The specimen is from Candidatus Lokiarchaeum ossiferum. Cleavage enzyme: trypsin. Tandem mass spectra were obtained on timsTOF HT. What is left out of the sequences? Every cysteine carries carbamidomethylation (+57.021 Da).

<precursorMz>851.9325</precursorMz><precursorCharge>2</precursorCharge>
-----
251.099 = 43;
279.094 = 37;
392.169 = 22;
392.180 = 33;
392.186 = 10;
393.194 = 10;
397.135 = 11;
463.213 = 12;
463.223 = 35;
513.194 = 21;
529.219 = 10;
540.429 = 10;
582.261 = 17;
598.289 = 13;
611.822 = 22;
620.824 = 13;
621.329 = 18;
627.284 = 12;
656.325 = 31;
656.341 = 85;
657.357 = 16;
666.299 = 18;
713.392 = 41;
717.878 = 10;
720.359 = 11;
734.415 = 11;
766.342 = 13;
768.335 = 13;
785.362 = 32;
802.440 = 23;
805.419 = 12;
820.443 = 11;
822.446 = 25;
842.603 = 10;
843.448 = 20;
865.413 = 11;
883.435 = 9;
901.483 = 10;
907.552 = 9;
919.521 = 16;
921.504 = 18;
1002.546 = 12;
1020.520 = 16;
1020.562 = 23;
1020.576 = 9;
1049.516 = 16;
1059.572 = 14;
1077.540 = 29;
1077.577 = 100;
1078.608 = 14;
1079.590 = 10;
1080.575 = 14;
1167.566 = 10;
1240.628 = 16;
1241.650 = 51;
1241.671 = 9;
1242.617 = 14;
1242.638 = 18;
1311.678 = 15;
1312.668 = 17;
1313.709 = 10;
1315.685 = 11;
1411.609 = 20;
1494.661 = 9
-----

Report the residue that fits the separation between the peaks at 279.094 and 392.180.
For a gap of 113.086, the match is leucine or isoleucine (L/I), with residue mass 113.084.

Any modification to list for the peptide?
No modifications to list.

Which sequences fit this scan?
DYIAYGTVSEESLKK
Conf.: 99%

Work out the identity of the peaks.
| m/z | ion |
|---|---|
| 251.099 | a2 |
| 279.094 | b2 |
| 392.180 | b3 |
| 463.223 | b4 |
| 611.822 | y11-H2O++ |
| 620.824 | y11++ |
| 621.329 | y11++ isotope |
| 656.341 | y12++ |
| 766.342 | b7-H2O |
| 802.440 | y7-H2O |
| 820.443 | y7 |
| 865.413 | b8-H2O |
| 883.435 | b8 |
| 901.483 | y8-H2O |
| 919.521 | y8 |
| 1002.546 | y9-H2O |
| 1020.562 | y9 |
| 1059.572 | y10-H2O |
| 1077.577 | y10 |
| 1240.628 | y11 |
| 1311.678 | y12 |

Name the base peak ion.
m/z 1077.577 is identified as y10, representing the last 10 residues (GTVSEESLKK), charge 1+.

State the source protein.
Large ribosomal subunit protein uL30 (rpl30, A0ABY6HWQ2), residues 77 to 91.

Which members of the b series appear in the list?
b2, b3, b4 and b8.

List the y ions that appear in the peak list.
y7, y8, y9, y10, y11 and y12.